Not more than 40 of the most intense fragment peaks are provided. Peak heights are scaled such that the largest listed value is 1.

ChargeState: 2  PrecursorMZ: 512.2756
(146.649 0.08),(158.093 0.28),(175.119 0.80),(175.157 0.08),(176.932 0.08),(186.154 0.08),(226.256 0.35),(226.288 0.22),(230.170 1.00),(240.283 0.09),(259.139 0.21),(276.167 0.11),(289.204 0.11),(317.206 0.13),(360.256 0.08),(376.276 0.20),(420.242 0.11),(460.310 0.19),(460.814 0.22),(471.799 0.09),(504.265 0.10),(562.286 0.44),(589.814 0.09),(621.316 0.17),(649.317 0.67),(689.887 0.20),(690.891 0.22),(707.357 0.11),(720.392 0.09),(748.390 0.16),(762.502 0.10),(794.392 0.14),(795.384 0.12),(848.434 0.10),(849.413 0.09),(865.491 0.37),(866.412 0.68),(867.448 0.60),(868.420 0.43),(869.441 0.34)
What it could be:
1. (+229.16)-SMNSVTR	fairly high
Error: -1.5 ppm | Backbone bonds with an ion: 5 of 6 | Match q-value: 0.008 | From protein: SKA complex subunit 1 (SKA1, Q96BD8) | Residues: 185-191 | Protein's organism: Homo sapiens | Measured neutral mass: 1022.537 Da
Labelled peaks: 158.093 y1-NH3, 175.119 y1, 230.170 tag ion, 259.139 y2-NH3, 276.167 y2, 289.204 a1, 317.206 b1, 420.242 a2, 562.286 b3, 649.317 b4, 707.357 y6, 720.392 a5, 748.390 b5

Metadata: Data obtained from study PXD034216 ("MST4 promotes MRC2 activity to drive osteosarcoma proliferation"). Taxonomy: Homo sapiens. Conditions of this sample: strain: SaOS-2; material: osteosarcoma cells; tmt mix: MST4 overexpression and empty vector control, three replicates each. The digest was prepared with trypsin. Fragment spectra were generated by HCD and measured on Orbitrap Fusion.